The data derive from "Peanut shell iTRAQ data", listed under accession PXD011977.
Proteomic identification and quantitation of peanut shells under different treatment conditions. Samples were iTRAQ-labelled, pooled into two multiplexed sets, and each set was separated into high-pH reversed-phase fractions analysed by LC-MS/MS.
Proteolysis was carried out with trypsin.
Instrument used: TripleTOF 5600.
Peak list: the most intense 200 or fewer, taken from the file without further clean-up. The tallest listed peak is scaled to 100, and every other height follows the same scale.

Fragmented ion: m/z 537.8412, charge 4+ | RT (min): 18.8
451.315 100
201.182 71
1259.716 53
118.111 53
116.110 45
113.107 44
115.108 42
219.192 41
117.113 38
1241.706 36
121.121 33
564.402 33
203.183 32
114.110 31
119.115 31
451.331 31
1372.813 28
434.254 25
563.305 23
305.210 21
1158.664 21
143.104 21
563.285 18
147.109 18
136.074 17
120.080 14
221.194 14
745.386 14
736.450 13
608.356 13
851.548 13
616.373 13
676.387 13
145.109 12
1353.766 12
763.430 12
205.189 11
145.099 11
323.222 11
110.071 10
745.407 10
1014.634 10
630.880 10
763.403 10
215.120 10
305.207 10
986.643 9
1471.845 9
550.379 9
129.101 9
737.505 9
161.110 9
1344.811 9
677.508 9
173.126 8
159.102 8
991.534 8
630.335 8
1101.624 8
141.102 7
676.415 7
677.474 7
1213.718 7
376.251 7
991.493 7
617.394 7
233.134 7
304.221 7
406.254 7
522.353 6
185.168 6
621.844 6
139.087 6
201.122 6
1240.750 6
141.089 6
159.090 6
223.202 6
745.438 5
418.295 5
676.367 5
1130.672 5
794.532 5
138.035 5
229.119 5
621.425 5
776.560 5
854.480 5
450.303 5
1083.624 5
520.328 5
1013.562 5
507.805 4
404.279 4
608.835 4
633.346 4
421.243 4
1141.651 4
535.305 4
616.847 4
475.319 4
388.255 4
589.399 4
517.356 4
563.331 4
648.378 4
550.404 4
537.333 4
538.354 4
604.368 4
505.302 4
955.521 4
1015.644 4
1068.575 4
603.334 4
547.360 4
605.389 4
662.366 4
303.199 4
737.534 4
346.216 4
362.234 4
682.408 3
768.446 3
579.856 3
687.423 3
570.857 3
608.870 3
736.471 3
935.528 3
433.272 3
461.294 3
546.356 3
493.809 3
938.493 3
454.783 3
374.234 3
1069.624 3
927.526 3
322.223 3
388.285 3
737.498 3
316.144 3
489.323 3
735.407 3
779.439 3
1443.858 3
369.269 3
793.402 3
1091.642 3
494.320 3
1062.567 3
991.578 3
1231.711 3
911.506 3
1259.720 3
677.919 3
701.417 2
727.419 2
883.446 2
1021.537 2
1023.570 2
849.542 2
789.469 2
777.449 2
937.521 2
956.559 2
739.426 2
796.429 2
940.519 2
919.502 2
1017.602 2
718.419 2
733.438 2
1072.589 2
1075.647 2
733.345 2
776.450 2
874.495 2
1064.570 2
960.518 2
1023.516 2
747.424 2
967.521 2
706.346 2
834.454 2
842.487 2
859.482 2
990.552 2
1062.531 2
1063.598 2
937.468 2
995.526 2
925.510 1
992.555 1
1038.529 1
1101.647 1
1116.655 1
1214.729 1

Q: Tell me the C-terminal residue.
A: The residue is lysine (K).

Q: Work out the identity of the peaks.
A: 451.32 [y1], 1259.72 [b7], 118.11 [tag reporter], 116.11 [tag reporter], 113.11 [tag reporter], 115.11 [tag reporter], 117.11 [tag reporter], 1241.71 [b7-H2O], 121.12 [tag reporter], 564.40 [y2], 114.11 [tag reporter], 119.12 [tag reporter], 1372.81 [b8], 305.21 [cleaved tag], 1158.66 [b6], 136.07 [Y immonium], 736.45 [b9++], 851.55 [b3], 1014.63 [b4], 1471.85 [b9], 737.51 [b1], 1344.81 [a8], 677.47 [y3], 621.84 [b7-NH3++], 1130.67 [a6], 794.53 [b2], 776.56 [y4], 1083.62 [b5-H2O], 507.81 [b4++], 1141.65 [b6-NH3], 1015.64 [b4 13C], 1231.71 [a7], 677.92 [y10++], 727.42 [b9-H2O++], 1101.65 [b5]

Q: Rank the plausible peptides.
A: [+304.2054]-K[+304.2054]GGYSGTIVLLK[+304.2054]
Certainty: very high
Close rivals: none in contention